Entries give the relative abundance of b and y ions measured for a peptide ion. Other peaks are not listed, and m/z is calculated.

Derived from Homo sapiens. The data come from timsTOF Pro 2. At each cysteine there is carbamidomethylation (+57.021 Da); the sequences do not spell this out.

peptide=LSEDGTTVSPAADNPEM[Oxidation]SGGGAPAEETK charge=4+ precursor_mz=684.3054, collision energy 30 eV
1150.505 = 100 [y12], 803.339 = 83 [y16^2], 859.416 = 71 [y9], 874.376 = 68 [y18^2]
289.145 = 56 [y5^2], 802.394 = 53 [y8], 966.418 = 31 [y20^2], 987.463 = 24 [b10]

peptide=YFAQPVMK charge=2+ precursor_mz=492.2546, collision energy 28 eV
673.370 = 100 [y6], 820.439 = 40 [y7], 474.274 = 33 [y4], 278.153 = 19 [y2]
311.139 = 19 [b2], 607.287 = 18 [b5], 602.333 = 15 [y5], 382.176 = 14 [b3]
377.222 = 7 [y3]

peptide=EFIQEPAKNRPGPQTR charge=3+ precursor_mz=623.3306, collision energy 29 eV
739.895 = 100 [y13^2], 277.118 = 87 [b2], 796.437 = 79 [y14^2], 655.352 = 56 [y6]
675.865 = 47 [y12^2], 518.261 = 24 [b4], 611.344 = 18 [y11^2]

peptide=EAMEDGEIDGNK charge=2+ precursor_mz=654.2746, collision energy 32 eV
847.379 = 100 [y8], 732.352 = 90 [y7], 976.422 = 68 [y9], 433.204 = 43 [y4]
1107.462 = 33 [y10], 546.288 = 32 [y5], 332.127 = 17 [b3], 261.156 = 16 [y2]
318.177 = 14 [y3], 633.218 = 12 [b6], 762.261 = 12 [b7], 461.170 = 11 [b4]
675.331 = 9 [y6], 990.372 = 9 [b9], 1047.394 = 9 [b10], 576.197 = 8 [b5]
201.087 = 7 [b2], 875.345 = 7 [b8], 1178.499 = 7 [y11], 1161.436 = 3 [b11]

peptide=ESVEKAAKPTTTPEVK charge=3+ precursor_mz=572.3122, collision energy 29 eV
749.927 = 100 [y14^2], 436.740 = 94 [y8^2], 843.457 = 61 [b8], 571.824 = 51 [y11^2]
622.330 = 48 [b12^2], 700.393 = 43 [y13^2], 536.306 = 41 [y10^2], 872.472 = 39 [y8]
571.806 = 36 [b11^2], 735.378 = 36 [b14^2], 573.324 = 33 [y5], 775.420 = 29 [y7]
246.181 = 28 [y2], 670.856 = 26 [b13^2], 674.372 = 23 [y6], 445.193 = 22 [b4]
573.288 = 21 [b5], 715.362 = 20 [b7], 375.224 = 20 [y3], 635.872 = 20 [y12^2]
784.912 = 18 [b15^2], 422.232 = 17 [b8^2], 1142.642 = 16 [y11], 472.277 = 16 [y4]
644.325 = 16 [b6], 500.787 = 12 [y9^2], 793.443 = 9 [y15^2], 1041.557 = 9 [b10]